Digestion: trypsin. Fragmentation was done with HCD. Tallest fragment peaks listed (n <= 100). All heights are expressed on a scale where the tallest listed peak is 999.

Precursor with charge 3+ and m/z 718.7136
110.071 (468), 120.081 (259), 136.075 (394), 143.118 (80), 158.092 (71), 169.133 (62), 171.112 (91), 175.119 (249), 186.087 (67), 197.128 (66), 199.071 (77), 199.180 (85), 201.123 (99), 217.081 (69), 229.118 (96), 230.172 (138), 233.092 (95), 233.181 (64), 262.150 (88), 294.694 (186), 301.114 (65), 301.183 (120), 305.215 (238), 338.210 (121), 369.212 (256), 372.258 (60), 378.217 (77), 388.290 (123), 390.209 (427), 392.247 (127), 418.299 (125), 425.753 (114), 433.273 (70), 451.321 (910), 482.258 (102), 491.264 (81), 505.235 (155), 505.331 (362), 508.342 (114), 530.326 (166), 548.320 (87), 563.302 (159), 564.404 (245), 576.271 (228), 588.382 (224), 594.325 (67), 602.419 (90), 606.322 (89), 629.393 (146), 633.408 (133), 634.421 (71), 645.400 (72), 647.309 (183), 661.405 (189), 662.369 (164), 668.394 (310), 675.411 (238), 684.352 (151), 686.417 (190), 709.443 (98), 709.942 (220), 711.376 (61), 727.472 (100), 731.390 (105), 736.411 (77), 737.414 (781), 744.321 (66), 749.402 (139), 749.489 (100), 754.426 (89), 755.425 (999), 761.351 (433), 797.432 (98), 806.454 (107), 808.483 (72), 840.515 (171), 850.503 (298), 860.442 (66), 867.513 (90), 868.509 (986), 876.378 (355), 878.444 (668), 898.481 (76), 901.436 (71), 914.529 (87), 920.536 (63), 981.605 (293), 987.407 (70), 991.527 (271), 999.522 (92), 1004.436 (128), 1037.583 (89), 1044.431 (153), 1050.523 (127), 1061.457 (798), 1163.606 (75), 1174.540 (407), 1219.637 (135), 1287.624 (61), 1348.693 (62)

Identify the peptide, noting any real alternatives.
- (tmtpro)-EEVSEILDEMSHK(tmtpro) (very strong)

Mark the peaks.
110.071: immonium H, 294.694: y(2)²⁺, 305.215: whole tag, 338.210: y(3)²⁺, 451.321: y(1), 563.302: b(2), 588.382: y(2), 662.369: b(3), 675.411: y(3), 731.390: b(4)-H2O, 749.402: b(4), 806.454: y(4), 860.442: b(5)-H2O, 878.444: b(5), 991.527: b(6), 1050.523: y(6), 1163.606: y(7), 1219.637: b(8), 1348.693: b(9)
Looks chimeric with: (tmtpro)-SIYSLILGQDNAADQSR [z=3] - 175.119: y(1), 262.150: y(2), 390.209: y(3), 505.235: y(4), 505.331: b(2), 576.271: y(5), 647.309: y(6), 668.394: b(3), 755.425: b(4), 761.351: y(7), 868.509: b(5), 876.378: y(8), 1004.436: y(9), 1061.457: y(10), 1174.540: y(11), 1287.624: y(12)